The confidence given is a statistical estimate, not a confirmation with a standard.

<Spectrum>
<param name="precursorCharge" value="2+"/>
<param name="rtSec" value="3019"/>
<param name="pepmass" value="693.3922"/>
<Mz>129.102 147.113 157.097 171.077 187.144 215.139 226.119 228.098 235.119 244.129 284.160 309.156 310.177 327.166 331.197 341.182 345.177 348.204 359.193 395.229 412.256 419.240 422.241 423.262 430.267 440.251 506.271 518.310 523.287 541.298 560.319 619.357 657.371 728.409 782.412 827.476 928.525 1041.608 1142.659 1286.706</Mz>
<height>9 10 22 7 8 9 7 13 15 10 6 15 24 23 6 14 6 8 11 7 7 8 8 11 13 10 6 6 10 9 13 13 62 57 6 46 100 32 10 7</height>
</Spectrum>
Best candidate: VGSTLTVAPHIYK, 0.99
Error: -1.2 ppm
Bonds covered: 12 of 12
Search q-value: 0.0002
Neutral mass: 1384.770 Da
Matched peaks: a2 = 129.102; y1 = 147.113; b2 = 157.097; internal TL-28 = 187.144; internal TL = 215.139; b3-18 = 226.119; internal PH = 235.119; b3 = 244.129; y2 = 310.177; b4-18 = 327.166; b4 = 345.177; internal PHI = 348.204; internal GSTL = 359.193; internal APHI = 419.240; y3 = 423.262; b5-18 = 440.251; b6-18 = 541.298; y4 = 560.319; y5 = 657.371; y6 = 728.409; y7 = 827.476; y8 = 928.525; y9 = 1041.608; y10 = 1142.659; y12 = 1286.706

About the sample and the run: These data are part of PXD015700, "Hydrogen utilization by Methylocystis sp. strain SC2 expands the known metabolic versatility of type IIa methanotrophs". The sample under study is from Methylocystis hydrogenophila. The sample: strain: SC2; material: cells. Digestion enzyme: trypsin. MS used: Q Exactive.